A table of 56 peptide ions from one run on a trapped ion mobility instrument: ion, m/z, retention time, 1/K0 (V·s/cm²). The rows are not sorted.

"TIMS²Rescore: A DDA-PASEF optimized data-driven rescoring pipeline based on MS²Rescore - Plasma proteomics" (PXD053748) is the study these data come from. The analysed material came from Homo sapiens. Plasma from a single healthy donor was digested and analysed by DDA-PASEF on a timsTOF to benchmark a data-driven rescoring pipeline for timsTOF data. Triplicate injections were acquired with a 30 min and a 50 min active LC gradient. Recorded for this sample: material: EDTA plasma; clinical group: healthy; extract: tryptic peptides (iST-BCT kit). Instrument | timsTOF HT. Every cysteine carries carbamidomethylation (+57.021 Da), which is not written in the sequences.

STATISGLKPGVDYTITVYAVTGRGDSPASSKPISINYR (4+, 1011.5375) RT 28.3 min; 1/K0 = 1.109
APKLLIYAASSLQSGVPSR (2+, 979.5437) RT 31.7 min; 1/K0 = 1.236
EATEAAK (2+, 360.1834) RT 0.4 min; 1/K0 = 0.714
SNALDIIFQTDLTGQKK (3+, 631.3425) RT 31.3 min; 1/K0 = 0.846
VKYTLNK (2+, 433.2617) RT 11.4 min; 1/K0 = 0.766
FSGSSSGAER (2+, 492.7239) RT 8.0 min; 1/K0 = 0.814
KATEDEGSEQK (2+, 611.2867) RT 0.5 min; 1/K0 = 0.853
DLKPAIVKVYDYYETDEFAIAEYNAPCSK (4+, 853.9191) RT 31.3 min; 1/K0 = 1.095
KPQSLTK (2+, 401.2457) RT 6.5 min; 1/K0 = 0.729
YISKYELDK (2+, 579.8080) RT 15.0 min; 1/K0 = 0.888
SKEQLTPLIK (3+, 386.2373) RT 19.1 min; 1/K0 = 0.742
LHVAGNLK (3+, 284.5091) RT 12.7 min; 1/K0 = 0.676
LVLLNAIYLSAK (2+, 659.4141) RT 32.0 min; 1/K0 = 1.002
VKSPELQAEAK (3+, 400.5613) RT 12.3 min; 1/K0 = 0.744
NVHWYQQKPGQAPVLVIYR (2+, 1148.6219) RT 25.2 min; 1/K0 = 1.265
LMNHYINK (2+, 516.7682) RT 13.0 min; 1/K0 = 0.865
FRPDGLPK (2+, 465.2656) RT 15.7 min; 1/K0 = 0.871
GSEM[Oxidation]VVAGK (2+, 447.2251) RT 9.3 min; 1/K0 = 0.754
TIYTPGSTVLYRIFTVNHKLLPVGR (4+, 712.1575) RT 31.5 min; 1/K0 = 0.993
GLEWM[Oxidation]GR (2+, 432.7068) RT 18.1 min; 1/K0 = 0.750
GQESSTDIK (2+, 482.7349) RT 8.3 min; 1/K0 = 0.803
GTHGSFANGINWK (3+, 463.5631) RT 20.1 min; 1/K0 = 0.788
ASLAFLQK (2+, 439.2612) RT 23.7 min; 1/K0 = 0.772
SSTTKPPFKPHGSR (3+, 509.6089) RT 8.6 min; 1/K0 = 0.827
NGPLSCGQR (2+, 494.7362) RT 10.9 min; 1/K0 = 0.800
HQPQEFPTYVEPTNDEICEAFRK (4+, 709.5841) RT 25.8 min; 1/K0 = 0.932
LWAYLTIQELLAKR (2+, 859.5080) RT 32.5 min; 1/K0 = 1.142
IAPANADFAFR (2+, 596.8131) RT 24.3 min; 1/K0 = 0.901
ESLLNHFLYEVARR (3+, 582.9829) RT 30.9 min; 1/K0 = 0.827
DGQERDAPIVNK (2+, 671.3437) RT 11.9 min; 1/K0 = 0.916
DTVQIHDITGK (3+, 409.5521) RT 17.7 min; 1/K0 = 0.712
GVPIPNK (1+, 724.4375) RT 14.8 min; 1/K0 = 1.074
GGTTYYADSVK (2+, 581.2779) RT 14.7 min; 1/K0 = 0.892
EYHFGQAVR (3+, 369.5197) RT 15.5 min; 1/K0 = 0.716
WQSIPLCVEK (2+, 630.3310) RT 25.9 min; 1/K0 = 0.923
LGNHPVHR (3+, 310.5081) RT 6.7 min; 1/K0 = 0.680
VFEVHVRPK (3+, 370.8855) RT 15.0 min; 1/K0 = 0.703
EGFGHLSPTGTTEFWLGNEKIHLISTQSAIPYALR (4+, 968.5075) RT 31.4 min; 1/K0 = 1.066
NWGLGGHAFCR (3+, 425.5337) RT 21.3 min; 1/K0 = 0.763
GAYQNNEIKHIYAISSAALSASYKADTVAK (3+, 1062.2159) RT 28.1 min; 1/K0 = 1.245
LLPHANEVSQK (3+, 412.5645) RT 13.3 min; 1/K0 = 0.735
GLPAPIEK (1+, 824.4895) RT 18.4 min; 1/K0 = 1.147
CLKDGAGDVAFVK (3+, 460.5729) RT 19.1 min; 1/K0 = 0.822
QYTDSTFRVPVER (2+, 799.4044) RT 21.0 min; 1/K0 = 1.029
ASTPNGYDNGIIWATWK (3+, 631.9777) RT 30.7 min; 1/K0 = 0.871
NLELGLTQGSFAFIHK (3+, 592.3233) RT 30.8 min; 1/K0 = 0.877
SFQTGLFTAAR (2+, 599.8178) RT 25.5 min; 1/K0 = 0.903
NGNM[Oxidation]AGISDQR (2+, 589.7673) RT 9.4 min; 1/K0 = 0.862
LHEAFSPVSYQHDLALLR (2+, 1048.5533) RT 27.2 min; 1/K0 = 1.203
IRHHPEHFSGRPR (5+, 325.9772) RT 7.4 min; 1/K0 = 0.670
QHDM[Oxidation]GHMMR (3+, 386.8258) RT 7.3 min; 1/K0 = 0.718
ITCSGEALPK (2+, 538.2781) RT 16.1 min; 1/K0 = 0.845
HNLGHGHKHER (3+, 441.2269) RT 0.1 min; 1/K0 = 0.729
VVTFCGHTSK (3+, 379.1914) RT 12.4 min; 1/K0 = 0.716
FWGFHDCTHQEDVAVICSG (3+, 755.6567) RT 27.0 min; 1/K0 = 0.877
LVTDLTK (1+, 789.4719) RT 16.5 min; 1/K0 = 1.147